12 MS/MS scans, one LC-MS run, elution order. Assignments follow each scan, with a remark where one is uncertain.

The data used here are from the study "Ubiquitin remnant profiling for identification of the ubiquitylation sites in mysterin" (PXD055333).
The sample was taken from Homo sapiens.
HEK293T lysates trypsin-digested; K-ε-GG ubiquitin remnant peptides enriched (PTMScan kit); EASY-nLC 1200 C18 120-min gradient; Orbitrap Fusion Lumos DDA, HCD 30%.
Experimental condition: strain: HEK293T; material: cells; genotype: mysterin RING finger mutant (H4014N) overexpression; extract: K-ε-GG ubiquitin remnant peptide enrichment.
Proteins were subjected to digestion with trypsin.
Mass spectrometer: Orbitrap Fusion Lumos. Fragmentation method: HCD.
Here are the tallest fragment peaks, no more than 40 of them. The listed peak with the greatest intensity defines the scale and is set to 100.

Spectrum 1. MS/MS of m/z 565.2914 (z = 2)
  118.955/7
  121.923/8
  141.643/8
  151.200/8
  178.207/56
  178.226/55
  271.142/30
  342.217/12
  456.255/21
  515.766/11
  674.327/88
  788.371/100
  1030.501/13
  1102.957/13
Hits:
1) VK(+114.04)NPEWSR | highly likely, 90%
Cleavages seen: 3 of 7
Order not fixed by the main ion series: P4-R8
Ion assignments: 674.327 = y5, 788.371 = y6, 1030.501 = y7, 515.766 = y7++, 342.217 = b2, 456.255 = b3

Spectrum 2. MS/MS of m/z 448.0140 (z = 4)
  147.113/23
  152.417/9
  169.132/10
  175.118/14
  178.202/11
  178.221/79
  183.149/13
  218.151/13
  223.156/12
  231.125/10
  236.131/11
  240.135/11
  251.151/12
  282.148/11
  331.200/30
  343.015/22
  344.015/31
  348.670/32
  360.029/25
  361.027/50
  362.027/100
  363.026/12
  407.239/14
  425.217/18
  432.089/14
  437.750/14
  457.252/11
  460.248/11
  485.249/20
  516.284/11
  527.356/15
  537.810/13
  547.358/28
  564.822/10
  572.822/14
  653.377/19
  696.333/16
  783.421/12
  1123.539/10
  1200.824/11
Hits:
1) HLDKSDPKVK(+114.04)PIVAK | more likely than not, 70%
2) HLDKSDPK(+114.04)VKPIVAK | less likely, 20%
The site of the modification is ambiguous.
Ion assignments (best match): 147.113 = y1, 218.151 = y2, 527.356 = y5, 547.358 = y9++, 251.151 = b2, 696.333 = b6, 348.670 = b6++, 282.148 = b5-H2O++, 223.156 = a2

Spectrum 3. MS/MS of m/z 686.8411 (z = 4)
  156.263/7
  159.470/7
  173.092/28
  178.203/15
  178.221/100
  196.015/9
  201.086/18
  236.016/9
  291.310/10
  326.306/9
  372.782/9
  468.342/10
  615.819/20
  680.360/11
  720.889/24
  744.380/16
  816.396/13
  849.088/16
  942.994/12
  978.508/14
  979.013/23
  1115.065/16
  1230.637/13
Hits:
1) AEDSIC(+57.02)LADSK(+114.04)PLPHQNVTNHVGK | highly likely, 90%
Cleavages seen: 6 of 23
Order not fixed by the main ion series: A1-E2, D3-I5, C6-L7, D9-K11, P12-L13, P14-K24
Ion assignments: 1230.637 = y11, 615.819 = y11++, 720.889 = y13++, 942.994 = y16++, 978.508 = y17++, 1115.065 = y19++, 201.086 = b2, 173.092 = a2, 979.013 = y17++ isotope

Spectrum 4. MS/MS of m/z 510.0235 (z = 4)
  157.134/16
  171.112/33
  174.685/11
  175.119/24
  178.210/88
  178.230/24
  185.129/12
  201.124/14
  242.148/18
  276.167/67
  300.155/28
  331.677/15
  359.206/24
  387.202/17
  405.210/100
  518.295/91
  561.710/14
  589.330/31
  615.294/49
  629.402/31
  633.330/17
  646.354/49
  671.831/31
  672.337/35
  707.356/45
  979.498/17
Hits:
1) VAELQTK(+114.04)HAADLGALETR | highly likely, 90%
Cleavages seen: 8 of 17
Order not fixed by the main ion series: V1-A2, L4-L12
Ion assignments: 175.119 = y1, 276.167 = y2, 405.210 = y3, 518.295 = y4, 589.330 = y5, 646.354 = y6, 171.112 = b2, 300.155 = b3, 387.202 = y3-H2O, 157.134 = internal-AL-CO, 185.129 = internal-AL, 242.148 = internal-LQ

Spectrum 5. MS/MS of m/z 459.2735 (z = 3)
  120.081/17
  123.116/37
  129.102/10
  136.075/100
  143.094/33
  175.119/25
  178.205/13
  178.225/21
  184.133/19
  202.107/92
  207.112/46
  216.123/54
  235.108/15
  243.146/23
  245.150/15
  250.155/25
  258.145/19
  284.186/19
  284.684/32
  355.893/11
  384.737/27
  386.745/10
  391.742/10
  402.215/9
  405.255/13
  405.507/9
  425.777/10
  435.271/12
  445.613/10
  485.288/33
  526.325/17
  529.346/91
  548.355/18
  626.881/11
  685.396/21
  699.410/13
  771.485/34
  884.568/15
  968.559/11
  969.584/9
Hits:
1) YASGLLK(+114.04)AGLIR | highly likely, 90%
Cleavages seen: 5 of 11
Order not fixed by the main ion series: Y1-A2, S3-L5, A8-I11
Ion assignments: 175.119 = y1, 529.346 = y5, 771.485 = y6, 884.568 = y7, 235.108 = b2, 207.112 = a2, 258.145 = internal-SGL, 136.075 = Y immonium

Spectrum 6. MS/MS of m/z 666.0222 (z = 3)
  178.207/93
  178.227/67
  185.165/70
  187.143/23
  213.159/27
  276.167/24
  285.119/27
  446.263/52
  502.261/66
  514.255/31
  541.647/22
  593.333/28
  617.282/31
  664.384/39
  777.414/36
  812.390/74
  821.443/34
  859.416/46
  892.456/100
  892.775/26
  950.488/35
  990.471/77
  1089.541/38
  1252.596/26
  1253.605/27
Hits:
1) VITEEEKNFK(+114.04)AFASLR | about even, 50%
2) VITEEEK(+114.04)NFKAFASLR | less likely, 35%
The site of the modification is ambiguous.
Ion assignments (best match): 593.333 = y5, 664.384 = y6, 777.414 = y12++, 892.456 = y14++, 213.159 = b2, 812.390 = b7-NH3, 185.165 = a2

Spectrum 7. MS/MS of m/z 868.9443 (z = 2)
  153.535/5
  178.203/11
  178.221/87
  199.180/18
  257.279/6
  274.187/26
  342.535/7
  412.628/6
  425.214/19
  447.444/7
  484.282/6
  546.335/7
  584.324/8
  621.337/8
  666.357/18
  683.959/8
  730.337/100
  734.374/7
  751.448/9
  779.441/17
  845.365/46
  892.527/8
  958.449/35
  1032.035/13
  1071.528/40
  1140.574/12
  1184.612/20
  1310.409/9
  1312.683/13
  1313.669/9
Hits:
1) (-17.03)-QAK(+114.04)QLLIDPEDDVR | almost certain, 99%
Cleavages seen: 7 of 13
Order not fixed by the main ion series: Q1-K3, P9-D12, V13-R14
Ion assignments: 274.187 = y2, 730.337 = y6, 845.365 = y7, 958.449 = y8, 1071.528 = y9, 1184.612 = y10, 1312.683 = y11, 425.214 = b3, 666.357 = b5, 779.441 = b6, 892.527 = b7, 751.448 = a6

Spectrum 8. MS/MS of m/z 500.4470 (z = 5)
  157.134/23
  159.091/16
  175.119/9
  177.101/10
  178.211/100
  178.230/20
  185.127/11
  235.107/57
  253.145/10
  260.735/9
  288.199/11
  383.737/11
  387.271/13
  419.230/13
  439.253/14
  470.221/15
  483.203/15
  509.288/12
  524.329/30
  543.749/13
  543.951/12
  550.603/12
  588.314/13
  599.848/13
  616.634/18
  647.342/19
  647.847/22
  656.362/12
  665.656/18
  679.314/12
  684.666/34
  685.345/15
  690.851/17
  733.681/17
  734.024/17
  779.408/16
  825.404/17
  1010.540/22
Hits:
1) LADFGFAQHMSPWDEK(+114.04)HVLR | almost certain, 99%
Cleavages seen: 13 of 19
Order not fixed by the main ion series: L1-A2, A7-M10, P12-W13, D14-E15
Ion assignments: 175.119 = y1, 288.199 = y2, 387.271 = y3, 524.329 = y4, 383.737 = y5++, 1010.540 = y7, 647.342 = y9++, 690.851 = y10++, 616.634 = y14+++, 665.656 = y15+++, 684.666 = y16+++, 733.681 = y17+++, 185.127 = b2, 439.253 = y6-H2O++, 157.134 = a2, 159.091 = W immonium, 647.847 = y9++ isotope

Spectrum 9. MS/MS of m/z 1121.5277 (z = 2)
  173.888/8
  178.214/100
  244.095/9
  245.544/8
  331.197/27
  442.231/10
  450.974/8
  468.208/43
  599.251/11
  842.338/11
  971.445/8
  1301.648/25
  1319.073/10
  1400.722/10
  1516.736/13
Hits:
1) (-17.03)-QLQDMQDVGK(+114.04)VDAAWEPSK | highly likely, 90%
Cleavages seen: 5 of 18
Order not fixed by the main ion series: Q1-D4, Q6-D7, G9-E16, P17-K19
Ion assignments: 331.197 = y3, 1301.648 = y11, 1400.722 = y12, 468.208 = b4, 599.251 = b5, 842.338 = b7, 442.231 = y4-H2O, 244.095 = internal-QD

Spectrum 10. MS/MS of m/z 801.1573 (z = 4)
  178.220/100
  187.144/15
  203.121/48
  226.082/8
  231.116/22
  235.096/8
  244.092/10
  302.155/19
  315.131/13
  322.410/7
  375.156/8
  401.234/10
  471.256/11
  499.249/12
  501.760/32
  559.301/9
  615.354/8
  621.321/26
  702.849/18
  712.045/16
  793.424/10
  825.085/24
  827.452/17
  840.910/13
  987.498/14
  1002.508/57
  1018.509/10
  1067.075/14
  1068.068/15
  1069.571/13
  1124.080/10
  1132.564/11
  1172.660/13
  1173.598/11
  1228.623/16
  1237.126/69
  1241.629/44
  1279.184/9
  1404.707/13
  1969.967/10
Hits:
1) VMAAENIPENPLK(+114.04)YLYPNIDKDHAFGK | highly likely, 90%
Cleavages seen: 9 of 26
Order not fixed by the main ion series: V1-M2, A4-I7, P8-E9, P11-K13, Y14-L15, P17-D22, H23-K27
Ion assignments: 559.301 = y5, 1241.629 = y11, 621.321 = y11++, 1404.707 = y12, 702.849 = y12++, 840.910 = y14++, 1067.075 = y17++, 1124.080 = y18++, 1237.126 = y20++, 825.085 = y20+++, 231.116 = b2, 302.155 = b3, 1228.623 = y20-NH3++, 203.121 = a2, 226.082 = internal-EN-H2O, 244.092 = internal-EN, 315.131 = internal-AEN, 471.256 = internal-NIDK, 793.424 = internal-PENPLK(+114.04)

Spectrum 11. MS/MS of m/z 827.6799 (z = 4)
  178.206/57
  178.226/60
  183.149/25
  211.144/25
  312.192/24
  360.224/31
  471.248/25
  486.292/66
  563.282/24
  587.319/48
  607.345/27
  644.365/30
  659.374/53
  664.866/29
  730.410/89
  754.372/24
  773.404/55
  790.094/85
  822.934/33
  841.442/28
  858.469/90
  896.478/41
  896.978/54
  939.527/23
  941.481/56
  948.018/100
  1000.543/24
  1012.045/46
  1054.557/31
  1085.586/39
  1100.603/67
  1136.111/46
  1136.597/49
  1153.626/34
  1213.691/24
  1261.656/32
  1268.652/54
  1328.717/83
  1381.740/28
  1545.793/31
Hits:
1) QKVEGTEPTTAFNLFVGNLNFNK(+114.04)SAPELK | highly likely, 90%
Cleavages seen: 8 of 28
Order not fixed by the main ion series: Q1-E7, P8-L14, G17-L19, N20-F21, N22-K23, S24-A25, P26-K29
Ion assignments: 486.292 = y4, 644.365 = y6, 1000.543 = y8, 1261.656 = y10, 1545.793 = y13, 773.404 = y13++, 822.934 = y14++, 896.478 = y15++, 1268.652 = y22++, 941.481 = b25+++, 754.372 = b7-H2O, 563.282 = b11-NH3++, 896.978 = y15++ isotope

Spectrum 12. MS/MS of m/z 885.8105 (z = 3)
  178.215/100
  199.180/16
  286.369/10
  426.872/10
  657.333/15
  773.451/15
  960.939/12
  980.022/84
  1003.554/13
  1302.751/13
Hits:
1) ILQNLDPPFSIDGK(+114.04)MVAVNLATGK | about even, 60%
2) none of these | about even, 40%
Ion assignments: 773.451 = y8, 1003.554 = y10, 980.022 = y18++, 199.180 = a2